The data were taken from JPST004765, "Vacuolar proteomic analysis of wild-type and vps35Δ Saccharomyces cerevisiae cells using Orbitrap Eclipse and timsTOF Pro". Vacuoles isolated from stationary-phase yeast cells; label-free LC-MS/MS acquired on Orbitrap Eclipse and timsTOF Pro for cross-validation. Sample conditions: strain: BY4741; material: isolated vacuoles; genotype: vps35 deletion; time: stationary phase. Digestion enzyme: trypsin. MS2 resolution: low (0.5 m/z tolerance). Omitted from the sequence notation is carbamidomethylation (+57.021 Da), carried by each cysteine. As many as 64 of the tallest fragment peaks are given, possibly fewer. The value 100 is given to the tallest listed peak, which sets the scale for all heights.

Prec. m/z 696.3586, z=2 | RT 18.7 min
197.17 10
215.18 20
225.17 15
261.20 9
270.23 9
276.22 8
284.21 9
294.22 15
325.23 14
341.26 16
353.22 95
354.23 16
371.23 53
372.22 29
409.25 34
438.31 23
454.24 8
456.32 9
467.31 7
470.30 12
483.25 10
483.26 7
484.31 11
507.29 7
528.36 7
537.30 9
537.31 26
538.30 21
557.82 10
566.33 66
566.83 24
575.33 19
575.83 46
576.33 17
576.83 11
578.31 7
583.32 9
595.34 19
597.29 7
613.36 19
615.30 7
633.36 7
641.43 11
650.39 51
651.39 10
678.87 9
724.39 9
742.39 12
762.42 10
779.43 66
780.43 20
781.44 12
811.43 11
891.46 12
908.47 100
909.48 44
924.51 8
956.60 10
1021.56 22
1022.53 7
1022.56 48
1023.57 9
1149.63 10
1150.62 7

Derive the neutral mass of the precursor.
Multiplying (m/z − 1.00728) by 2 gives a neutral mass of 1390.703 Da.

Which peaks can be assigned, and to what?
a2 (215.18) | b2-H2O (225.17) | y2-H2O (276.22) | y2 (294.22) | b3-H2O (353.22) | b3 (371.23) | y3 (409.25) | a4 (456.32) | b4-NH3 (467.31) | b4 (484.31) | y4 (537.31) | y9-H2O(2+) (566.33) | y9(2+) (575.33) | b5-H2O (595.34) | b5 (613.36) | y5-NH3 (633.36) | y5 (650.39) | y5 iso1 (651.39) | b6-H2O (724.39) | b6 (742.39) | y6-NH3 (762.42) | y6 (779.43) | y6 iso1 (780.43) | y7-NH3 (891.46) | y7 (908.47) | y7 iso1 (909.48) | y8 (1021.56) | y8 iso1 (1022.53) | y9 (1149.63) | y9 iso1 (1150.62)

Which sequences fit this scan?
{"EIQIEELQDFK": "very high"}

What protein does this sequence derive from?
Nucleoporin NUP120 (NUP120, P35729), residues 855 to 865.